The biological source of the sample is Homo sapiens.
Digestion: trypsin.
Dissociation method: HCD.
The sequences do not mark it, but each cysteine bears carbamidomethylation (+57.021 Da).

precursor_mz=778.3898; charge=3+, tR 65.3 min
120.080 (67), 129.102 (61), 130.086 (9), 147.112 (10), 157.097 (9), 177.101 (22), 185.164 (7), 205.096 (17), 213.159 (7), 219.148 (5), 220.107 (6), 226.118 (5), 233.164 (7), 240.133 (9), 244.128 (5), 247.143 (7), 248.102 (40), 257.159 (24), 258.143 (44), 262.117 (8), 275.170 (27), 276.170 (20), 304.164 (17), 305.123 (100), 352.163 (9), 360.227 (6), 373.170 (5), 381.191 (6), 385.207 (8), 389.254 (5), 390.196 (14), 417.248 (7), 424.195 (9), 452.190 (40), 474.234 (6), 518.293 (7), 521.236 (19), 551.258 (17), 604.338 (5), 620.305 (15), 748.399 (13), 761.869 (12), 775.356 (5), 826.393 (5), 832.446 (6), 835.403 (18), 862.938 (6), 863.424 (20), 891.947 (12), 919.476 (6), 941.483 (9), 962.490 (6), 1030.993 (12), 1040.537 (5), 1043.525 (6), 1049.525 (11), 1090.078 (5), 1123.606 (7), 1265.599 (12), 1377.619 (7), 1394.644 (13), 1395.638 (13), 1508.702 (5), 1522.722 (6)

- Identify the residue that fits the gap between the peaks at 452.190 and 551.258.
  They sit 99.068 apart, and that matches valine (V) (residue mass 99.068).

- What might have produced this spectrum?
  1. [+43.0058]-GFGFVLFKESESVDKVMDQK | 99%

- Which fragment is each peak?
  immonium F (120.080), y1-H2O (129.102), y1-NH3 (130.086), y1 (147.112), int FG-CO (177.101), int VL-CO (185.164), int FG (205.096), int VL (213.159), int FV-CO (219.148), a2 (220.107), int DK (244.128), int FV (247.143), b2 (248.102), y2-H2O (257.159), y2-NH3 (258.143), y2 (275.170), int FK (276.170), int GFV (304.164), b3 (305.123), int FGF (352.163), int FVL (360.227), y3-NH3 (373.170), int LFK (389.254), y3 (390.196), int GFVL (417.248), a4 (424.195), b4 (452.190), int DKVM (474.234), int LFKE (518.293), y4 (521.236), b5 (551.258), y5 (620.305), y6 (748.399), y13++ (761.869), y14-H2O++ (826.393), y14++ (835.403), y7 (863.424), y15++ (891.947), y16++ (941.483), y8 (962.490), y18++ (1043.525), y9 (1049.525), y11 (1265.599), y12-NH3 (1377.619), y12 (1394.644), y12 isotope (1395.638), y13 (1522.722)